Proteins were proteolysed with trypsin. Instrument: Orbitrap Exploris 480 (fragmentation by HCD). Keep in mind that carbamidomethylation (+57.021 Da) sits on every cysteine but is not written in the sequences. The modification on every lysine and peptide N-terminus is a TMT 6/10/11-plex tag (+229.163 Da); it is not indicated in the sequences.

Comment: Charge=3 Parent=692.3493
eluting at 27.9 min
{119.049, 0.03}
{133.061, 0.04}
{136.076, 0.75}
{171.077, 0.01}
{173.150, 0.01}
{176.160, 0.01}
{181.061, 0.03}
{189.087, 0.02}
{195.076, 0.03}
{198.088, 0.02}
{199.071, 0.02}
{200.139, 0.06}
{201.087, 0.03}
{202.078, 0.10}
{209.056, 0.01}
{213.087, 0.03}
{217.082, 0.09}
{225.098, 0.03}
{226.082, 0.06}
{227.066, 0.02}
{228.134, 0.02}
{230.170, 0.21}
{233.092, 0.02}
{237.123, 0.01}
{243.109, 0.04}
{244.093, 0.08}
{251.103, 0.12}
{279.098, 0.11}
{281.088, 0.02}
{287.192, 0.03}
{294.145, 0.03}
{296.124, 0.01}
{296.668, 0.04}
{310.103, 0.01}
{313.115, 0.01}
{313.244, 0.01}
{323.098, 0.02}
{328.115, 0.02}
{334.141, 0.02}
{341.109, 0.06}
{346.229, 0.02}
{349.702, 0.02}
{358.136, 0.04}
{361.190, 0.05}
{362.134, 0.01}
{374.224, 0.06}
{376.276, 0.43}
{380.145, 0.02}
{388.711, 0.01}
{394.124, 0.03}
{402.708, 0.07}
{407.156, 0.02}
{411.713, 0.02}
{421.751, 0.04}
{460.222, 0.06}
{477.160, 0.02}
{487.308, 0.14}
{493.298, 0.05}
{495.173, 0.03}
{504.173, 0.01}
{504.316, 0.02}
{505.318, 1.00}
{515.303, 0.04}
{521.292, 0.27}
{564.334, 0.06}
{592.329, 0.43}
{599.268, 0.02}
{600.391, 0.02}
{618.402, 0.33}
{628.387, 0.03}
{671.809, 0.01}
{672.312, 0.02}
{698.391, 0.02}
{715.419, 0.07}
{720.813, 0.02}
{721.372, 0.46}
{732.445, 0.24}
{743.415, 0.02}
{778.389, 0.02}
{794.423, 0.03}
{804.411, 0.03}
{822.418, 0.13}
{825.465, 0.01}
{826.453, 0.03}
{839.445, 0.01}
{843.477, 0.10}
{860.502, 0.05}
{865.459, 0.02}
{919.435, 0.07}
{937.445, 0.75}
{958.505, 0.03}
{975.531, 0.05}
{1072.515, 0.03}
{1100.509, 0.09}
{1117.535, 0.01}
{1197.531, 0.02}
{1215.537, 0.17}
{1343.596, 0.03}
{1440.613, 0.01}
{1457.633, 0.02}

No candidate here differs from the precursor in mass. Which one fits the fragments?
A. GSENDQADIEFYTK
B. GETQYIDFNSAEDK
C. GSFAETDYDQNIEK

Choice C, GSFAETDYDQNIEK. Number of matched b and y ions: 4 for A, 2 for B and 17 for C.

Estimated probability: 0.99
Labelled peaks: [(136.076, "Imm-Y"), (189.087, "internal TD-CO"), (199.071, "internal TD-H2O"), (200.139, "internal NI-CO"), (201.087, "internal AE"), (217.082, "internal TD"), (228.134, "internal NI"), (230.170, "whole tag"), (243.109, "internal QN"), (244.093, "internal DQ"), (251.103, "internal DY-CO"), (279.098, "internal DY"), (287.192, "b1"), (346.229, "a2"), (358.136, "internal DQN"), (362.134, "internal TDY-H2O"), (374.224, "b2"), (376.276, "y1"), (380.145, "internal TDY"), (394.124, "internal DYD"), (407.156, "internal YDQ"), (421.751, "y5-H2O^2+"), (487.308, "y2-H2O"), (493.298, "a3"), (495.173, "internal TDYD"), (505.318, "y2"), (521.292, "b3"), (564.334, "a4"), (592.329, "b4"), (600.391, "y3-H2O"), (618.402, "y3"), (715.419, "y4-NH3"), (721.372, "b5"), (732.445, "y4"), (794.423, "a6"), (804.411, "b6-H2O"), (822.418, "b6"), (843.477, "y5-NH3"), (860.502, "y5"), (919.435, "b7-H2O"), (937.445, "b7"), (958.505, "y6-NH3"), (975.531, "y6"), (1072.515, "a8"), (1100.509, "b8"), (1197.531, "b9-H2O"), (1215.537, "b9"), (1343.596, "b10"), (1440.613, "b11-NH3"), (1457.633, "b11")]